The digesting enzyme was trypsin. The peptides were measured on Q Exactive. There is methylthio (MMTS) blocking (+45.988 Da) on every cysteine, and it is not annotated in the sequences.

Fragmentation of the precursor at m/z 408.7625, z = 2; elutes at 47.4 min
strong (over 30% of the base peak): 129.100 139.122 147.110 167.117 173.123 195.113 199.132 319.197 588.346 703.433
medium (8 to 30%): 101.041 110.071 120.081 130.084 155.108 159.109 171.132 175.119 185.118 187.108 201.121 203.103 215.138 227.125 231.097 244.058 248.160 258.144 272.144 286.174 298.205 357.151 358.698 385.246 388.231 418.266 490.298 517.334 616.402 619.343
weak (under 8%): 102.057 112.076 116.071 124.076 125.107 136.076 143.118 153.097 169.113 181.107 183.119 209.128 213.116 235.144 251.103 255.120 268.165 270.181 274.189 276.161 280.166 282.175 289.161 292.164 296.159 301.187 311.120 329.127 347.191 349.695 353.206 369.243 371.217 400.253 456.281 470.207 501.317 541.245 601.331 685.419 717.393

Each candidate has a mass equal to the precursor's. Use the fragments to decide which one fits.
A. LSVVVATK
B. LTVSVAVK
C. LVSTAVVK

Result: A, LSVVVATK.

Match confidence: secure
Fragment ions:
mz,ion
147.110,y1
248.160,y2
319.197,y3
418.266,y4
517.334,y5
616.402,y6
703.433,y7
201.121,b2
129.100,y1-H2O
130.084,y1-NH3
301.187,y3-H2O
685.419,y7-H2O
400.253,precursor-NH3 2+
268.165,internal SVV-H2O
270.181,internal VVA
286.174,internal SVV
385.246,internal SVVV